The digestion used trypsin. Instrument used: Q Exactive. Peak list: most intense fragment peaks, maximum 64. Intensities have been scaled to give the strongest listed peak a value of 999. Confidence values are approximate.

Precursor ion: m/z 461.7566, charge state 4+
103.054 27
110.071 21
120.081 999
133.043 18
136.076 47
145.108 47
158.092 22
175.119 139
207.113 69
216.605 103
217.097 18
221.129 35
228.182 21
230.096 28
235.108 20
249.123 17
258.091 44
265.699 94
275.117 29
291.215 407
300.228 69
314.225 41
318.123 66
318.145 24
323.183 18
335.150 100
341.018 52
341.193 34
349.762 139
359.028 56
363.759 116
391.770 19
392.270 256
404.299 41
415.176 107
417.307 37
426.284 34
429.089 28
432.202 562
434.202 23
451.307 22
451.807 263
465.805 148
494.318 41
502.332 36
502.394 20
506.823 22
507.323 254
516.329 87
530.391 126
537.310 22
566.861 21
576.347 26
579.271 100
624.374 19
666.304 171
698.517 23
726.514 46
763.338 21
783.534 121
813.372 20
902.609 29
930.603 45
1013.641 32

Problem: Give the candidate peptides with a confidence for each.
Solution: (itraq4)-K(itraq4)LPVGFTFSFPC(cam)R (prob. 0.99)

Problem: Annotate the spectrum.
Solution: 120.081 (immonium F), 133.043 (immonium C(cam)), 145.108 (tag ion), 158.092 (y1-17), 175.119 (y1), 207.113 (int. FS-28), 216.605 (y3(2+)), 217.097 (int. FS-18), 221.129 (int. FT-28), 230.096 (int. PC(cam)-28), 235.108 (int. FS), 249.123 (int. FT), 258.091 (int. PC(cam)), 265.699 (b2(2+)), 314.225 (b3(2+)), 318.123 (y2-17), 335.150 (y2), 363.759 (b4(2+)), 392.270 (b5(2+)), 415.176 (y3-17), 417.307 (b1), 432.202 (y3), 465.805 (b6(2+)), 502.394 (a2), 507.323 (b7-18(2+)), 516.329 (b7(2+)), 530.391 (b2), 579.271 (y4), 624.374 (b9-18(2+)), 666.304 (y5), 698.517 (a4), 726.514 (b4), 783.534 (b5), 813.372 (y6), 902.609 (a6), 930.603 (b6), 1013.641 (b7-18)

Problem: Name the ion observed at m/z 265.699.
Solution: You are looking at b2(2+) at m/z 265.699, which corresponds to the first 2 residues (KL), charge 2+.

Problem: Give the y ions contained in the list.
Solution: y1, y2, y3, y4, y5 and y6.

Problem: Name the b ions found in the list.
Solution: b1, b2, b3, b4, b5, b6 and b7.

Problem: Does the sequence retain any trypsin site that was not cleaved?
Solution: The count is 1, after K1.